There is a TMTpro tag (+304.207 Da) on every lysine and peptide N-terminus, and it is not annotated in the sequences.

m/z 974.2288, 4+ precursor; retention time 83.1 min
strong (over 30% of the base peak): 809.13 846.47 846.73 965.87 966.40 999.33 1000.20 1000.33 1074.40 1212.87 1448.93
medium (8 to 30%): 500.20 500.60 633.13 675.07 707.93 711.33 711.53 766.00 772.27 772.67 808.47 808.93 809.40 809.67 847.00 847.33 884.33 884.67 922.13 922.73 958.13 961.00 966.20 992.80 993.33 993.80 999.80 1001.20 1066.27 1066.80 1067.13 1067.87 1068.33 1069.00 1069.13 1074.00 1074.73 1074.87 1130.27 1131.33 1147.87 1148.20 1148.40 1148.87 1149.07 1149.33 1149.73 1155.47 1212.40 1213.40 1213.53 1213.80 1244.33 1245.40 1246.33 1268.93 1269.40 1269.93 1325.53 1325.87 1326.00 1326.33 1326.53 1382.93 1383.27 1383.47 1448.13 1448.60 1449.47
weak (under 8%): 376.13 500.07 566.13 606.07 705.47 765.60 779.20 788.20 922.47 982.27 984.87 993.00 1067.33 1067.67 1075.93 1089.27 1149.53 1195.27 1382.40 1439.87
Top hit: ADN(+0.98)NFN(+0.98)KEQQNAFYEILNMPNLNEEQR
How sure: 35%
Close rivals: ADN(+0.98)N(+0.98)FNKEQQNAFYEILNMPNLNEEQR (25%); ADNN(+0.98)FN(+0.98)KEQQNAFYEILNMPNLNEEQR (15%); ADN(+0.98)NFNKEQQN(+0.98)AFYEILNMPNLNEEQR (5%)
The doubt is over which residue is modified.
Measured neutral mass: 3892.886 Da
What each peak is (first sequence): 376.13 is b1 | 707.93 is b7++ | 772.67 is b8++ | 788.20 is y6 | 993.00 is b12++ | 999.33 is y8 | 1066.80 is b13++ | 1148.20 is b14++ | 1212.87 is b15++ | 1269.40 is b16++ | 1325.87 is b17++ | 1382.93 is b18++

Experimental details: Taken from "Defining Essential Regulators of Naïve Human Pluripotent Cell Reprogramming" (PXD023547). The origin of the sample is Homo sapiens. Sample details: material: pluripotent stem cell chromatin; extract: anti-PCGF3+5 chromatin immunoprecipitation (RIME). Proteins were digested with trypsin. Instrument = Orbitrap Fusion Lumos; fragmentation = CID. Fragment tolerance: 0.5 m/z.